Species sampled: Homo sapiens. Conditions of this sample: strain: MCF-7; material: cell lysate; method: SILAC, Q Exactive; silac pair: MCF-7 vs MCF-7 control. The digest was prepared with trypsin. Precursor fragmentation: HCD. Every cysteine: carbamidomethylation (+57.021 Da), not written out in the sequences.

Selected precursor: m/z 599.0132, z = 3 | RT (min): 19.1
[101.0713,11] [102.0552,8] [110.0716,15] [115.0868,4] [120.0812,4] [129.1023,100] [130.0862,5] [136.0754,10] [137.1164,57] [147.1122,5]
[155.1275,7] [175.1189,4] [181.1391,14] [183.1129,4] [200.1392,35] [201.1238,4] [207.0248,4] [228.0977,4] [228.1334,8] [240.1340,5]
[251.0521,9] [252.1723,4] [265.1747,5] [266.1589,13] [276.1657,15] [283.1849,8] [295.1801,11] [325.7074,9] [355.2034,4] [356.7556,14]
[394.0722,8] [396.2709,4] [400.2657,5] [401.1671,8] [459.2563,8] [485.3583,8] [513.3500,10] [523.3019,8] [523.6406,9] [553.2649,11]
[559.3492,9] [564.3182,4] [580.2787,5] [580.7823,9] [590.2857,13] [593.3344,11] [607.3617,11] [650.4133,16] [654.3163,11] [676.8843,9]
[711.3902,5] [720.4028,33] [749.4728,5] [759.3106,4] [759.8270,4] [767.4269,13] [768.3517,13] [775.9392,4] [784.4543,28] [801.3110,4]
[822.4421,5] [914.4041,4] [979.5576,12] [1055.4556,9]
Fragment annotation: 147.1122 is y1+ +K | 400.2657 is y3+ +RP | 513.3500 is y4+ +I | 650.4133 is y5+ +H | 325.7074 is y5++ | 749.4728 is y6+ +V | 979.5576 is y8+ +TE | 676.8843 is y12++ | 720.4028 is y13++ +S | 784.4543 is y14++ +K | 523.3019 is y14+++ | 228.1334 is b2+ +NL | 459.2563 is b9++ | 129.1023 is y1-H2O+ | 130.0862 is y1-NH3+ | 711.3902 is y13-H2O++ | 775.9392 is y14-NH3++ | 767.4269 is b14-H2O++ | 200.1392 is a2+ | 593.3344 is parent-NH3+++ | 102.0552 is immonium E | 110.0716 is immonium H | 523.6406 is y14+++ M+1
Candidates:
  NLKSASSKTEVHIRPK 0.99
Modifications: none | Intensity explained: 50% | Stretches of unproven order: N1-L2, A5-K8, R14-P15